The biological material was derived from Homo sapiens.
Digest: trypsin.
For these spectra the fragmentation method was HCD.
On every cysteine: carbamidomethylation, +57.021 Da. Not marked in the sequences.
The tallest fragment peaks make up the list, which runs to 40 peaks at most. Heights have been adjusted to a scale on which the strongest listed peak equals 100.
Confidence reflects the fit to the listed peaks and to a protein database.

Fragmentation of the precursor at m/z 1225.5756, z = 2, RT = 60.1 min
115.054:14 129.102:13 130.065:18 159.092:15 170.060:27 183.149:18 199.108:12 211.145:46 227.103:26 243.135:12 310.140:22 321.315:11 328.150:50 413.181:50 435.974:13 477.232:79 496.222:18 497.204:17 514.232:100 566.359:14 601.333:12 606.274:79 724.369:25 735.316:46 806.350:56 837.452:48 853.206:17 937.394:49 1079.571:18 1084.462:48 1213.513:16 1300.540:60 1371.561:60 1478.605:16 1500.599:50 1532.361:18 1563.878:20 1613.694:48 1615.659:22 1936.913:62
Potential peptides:
- WPETPLLLEASEFMAEESNEK (99%)
Molecular formula: C109H164N24O38S; Share of listed intensity explained: 85%; Bond coverage: 14 of 20; Protein: UDP-glucose:glycoprotein glucosyltransferase 2 (UGGT2, Q9NYU1); Protein's organism: Homo sapiens; Observed mass: 2449.137 Da
Peak annotations: [(129.102, "y_1-18"), (159.092, "imm. W"), (183.149, "PL-28 internal"), (199.108, "TP internal"), (211.145, "PL internal"), (227.103, "PE internal"), (243.135, "LE internal"), (310.140, "PET-18 internal"), (328.150, "PET internal"), (413.181, "b_3"), (477.232, "y_4"), (496.222, "b_4-18"), (514.232, "b_4"), (566.359, "PLLLE internal"), (606.274, "y_5"), (724.369, "b_6"), (735.316, "y_6"), (806.350, "y_7"), (837.452, "b_7"), (937.394, "y_8"), (1079.571, "b_9"), (1084.462, "y_9"), (1213.513, "y_10"), (1300.540, "y_11"), (1371.561, "y_12"), (1500.599, "y_13"), (1613.694, "y_14"), (1936.913, "y_17")]